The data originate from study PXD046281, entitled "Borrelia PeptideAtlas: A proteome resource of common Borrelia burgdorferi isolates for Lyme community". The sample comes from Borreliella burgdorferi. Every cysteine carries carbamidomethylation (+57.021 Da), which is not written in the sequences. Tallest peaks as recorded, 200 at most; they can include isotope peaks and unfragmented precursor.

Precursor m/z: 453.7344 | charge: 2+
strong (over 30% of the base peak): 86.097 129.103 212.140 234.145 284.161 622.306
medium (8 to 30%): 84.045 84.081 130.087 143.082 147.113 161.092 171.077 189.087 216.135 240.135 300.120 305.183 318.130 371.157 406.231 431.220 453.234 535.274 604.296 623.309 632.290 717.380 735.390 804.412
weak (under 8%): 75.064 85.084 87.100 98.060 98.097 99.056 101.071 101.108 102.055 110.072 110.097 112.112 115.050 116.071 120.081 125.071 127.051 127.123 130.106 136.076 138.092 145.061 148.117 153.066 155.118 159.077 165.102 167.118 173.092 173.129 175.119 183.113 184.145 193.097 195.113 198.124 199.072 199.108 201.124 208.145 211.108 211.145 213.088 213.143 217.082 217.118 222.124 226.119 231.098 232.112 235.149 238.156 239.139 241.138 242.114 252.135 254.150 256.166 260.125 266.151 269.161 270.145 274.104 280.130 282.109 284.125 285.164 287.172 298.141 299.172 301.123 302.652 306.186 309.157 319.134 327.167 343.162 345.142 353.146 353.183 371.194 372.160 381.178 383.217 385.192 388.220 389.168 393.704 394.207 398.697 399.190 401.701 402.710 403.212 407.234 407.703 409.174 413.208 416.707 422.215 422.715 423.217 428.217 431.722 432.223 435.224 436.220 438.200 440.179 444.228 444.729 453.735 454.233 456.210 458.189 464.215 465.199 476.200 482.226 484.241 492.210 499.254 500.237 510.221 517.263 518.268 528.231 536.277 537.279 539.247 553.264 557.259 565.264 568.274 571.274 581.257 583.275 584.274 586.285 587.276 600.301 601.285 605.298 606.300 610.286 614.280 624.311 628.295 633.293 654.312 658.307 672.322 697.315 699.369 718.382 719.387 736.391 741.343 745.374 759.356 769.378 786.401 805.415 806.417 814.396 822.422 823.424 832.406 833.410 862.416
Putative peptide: (ac)-QLFNTNK
Match probability: 0.90
Modified residues: acetylation on the N-terminus; Formula: C40H63N11O13; Monoisotopic mass: 905.4607 Da; Precursor mass error: -7.1 ppm; Intensity explained: 24%; Cleavages seen: 4 of 6; Residues whose order the peaks leave open: N4-N6
Fragment assignments: y1 at 147.113; b1 at 171.077; b2 at 284.161; b3 at 431.220; y1-H2O at 129.103; y1-NH3 at 130.087; b2-H2O at 266.151; b3-H2O at 413.208; b4-NH3 at 528.231; b5-H2O at 628.295; a1 at 143.082; a2 at 256.166; p(2+) at 453.735; Imm-Q-NH3 at 84.045; Imm-K-NH3 at 84.081; Imm-L/I at 86.097; Imm-Q at 101.071; Imm-K at 101.108; Imm-F at 120.081; Imm-K-NH3 M+1 at 85.084; Imm-L/I M+1 at 87.100; y1-H2O M+1 at 130.106; y1 M+1 at 148.117; b2 M+1 at 285.164; b3 M+1 at 432.223; p(2+) M+1 at 454.233